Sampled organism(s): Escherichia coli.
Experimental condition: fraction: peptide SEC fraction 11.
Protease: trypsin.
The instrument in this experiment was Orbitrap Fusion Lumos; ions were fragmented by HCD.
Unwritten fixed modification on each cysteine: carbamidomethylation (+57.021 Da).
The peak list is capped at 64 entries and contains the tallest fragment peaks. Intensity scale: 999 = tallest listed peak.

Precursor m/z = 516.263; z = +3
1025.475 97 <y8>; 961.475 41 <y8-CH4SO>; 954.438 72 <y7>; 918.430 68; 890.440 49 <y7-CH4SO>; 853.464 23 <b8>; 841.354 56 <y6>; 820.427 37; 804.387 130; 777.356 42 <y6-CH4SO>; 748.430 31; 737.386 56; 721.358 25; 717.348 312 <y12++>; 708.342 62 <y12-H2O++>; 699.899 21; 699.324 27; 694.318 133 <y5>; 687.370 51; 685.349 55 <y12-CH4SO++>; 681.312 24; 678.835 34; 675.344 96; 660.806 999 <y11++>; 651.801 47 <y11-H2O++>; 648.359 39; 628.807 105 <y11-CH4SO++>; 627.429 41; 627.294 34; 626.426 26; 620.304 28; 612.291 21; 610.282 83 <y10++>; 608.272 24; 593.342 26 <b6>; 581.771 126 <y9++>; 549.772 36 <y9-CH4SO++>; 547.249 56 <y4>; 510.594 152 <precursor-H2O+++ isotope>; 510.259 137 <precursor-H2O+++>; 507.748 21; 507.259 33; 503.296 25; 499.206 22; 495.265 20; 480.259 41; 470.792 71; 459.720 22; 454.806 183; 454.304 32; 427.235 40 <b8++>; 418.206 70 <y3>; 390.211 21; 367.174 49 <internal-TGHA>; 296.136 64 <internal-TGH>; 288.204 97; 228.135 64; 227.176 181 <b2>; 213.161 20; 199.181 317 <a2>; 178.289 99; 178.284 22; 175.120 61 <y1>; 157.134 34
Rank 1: ILTGHALM[Oxidation]FEQDR (confident)
Modified residues: oxidation on M8 | Monoisotopic mass: 1545.7610 Da | Share of listed intensity explained: 68% | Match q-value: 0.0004 | Protein match: Nucleoid occlusion factor SlmA (slmA, Q8X580) | Taxon: Escherichia coli | Order taken from the database: Q11-D12